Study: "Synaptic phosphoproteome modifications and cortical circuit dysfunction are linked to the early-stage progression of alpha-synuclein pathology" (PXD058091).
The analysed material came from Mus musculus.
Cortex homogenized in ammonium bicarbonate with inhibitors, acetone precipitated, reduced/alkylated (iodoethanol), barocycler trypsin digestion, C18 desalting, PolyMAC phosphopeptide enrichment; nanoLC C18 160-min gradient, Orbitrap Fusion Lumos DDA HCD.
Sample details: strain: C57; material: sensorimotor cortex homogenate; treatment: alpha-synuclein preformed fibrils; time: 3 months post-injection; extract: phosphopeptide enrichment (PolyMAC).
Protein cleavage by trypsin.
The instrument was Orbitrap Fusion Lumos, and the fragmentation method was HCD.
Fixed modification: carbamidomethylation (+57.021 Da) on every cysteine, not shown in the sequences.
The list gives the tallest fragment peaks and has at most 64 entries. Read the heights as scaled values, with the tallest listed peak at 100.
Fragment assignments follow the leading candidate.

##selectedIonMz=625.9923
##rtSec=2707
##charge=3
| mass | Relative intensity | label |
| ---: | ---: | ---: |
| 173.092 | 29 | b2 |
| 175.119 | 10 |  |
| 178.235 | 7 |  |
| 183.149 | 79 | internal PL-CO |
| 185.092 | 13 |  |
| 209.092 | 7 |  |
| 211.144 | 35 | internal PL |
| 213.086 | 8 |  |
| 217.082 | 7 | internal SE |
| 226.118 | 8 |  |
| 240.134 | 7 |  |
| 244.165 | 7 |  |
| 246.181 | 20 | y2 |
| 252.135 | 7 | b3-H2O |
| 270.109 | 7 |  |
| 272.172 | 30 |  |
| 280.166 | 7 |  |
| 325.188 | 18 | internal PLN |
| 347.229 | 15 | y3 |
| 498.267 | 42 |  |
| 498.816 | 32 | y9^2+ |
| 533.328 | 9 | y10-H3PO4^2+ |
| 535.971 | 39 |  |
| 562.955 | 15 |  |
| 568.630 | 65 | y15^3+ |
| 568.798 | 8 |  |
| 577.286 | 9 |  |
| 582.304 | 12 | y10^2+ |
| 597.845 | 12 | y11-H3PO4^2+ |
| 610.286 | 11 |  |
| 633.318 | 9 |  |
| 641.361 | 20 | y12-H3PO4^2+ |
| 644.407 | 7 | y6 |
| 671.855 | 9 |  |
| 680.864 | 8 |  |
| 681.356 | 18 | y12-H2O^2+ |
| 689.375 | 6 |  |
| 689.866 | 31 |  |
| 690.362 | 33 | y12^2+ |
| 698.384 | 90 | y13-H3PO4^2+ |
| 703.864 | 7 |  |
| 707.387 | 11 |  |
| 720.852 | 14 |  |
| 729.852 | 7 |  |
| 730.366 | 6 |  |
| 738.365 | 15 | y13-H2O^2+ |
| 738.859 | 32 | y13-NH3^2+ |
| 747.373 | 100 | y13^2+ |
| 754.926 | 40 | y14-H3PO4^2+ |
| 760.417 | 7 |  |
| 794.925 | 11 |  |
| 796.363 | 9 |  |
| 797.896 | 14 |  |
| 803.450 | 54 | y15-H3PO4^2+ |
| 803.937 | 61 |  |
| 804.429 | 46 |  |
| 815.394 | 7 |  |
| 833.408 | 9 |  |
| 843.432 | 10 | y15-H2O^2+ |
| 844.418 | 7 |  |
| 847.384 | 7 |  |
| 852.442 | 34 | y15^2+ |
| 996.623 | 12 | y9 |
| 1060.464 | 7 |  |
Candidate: ATPLNSES(ph)PVRTPVTVK [99%]
Monoisotopic mass: 1874.9503 Da
Precursor mass error: +2.5 ppm
Share of listed intensity explained: 61%
Backbone bonds with an ion: 8 of 16
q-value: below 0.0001
Protein match: C2 domain-containing protein 2 (C2cd2, E9Q3C1)
Neutral mass: 1874.955 Da
Order not shown by the fragments: A1-T2, P3-L4, S6-E7, P9-R11, T12-V14, V16-K17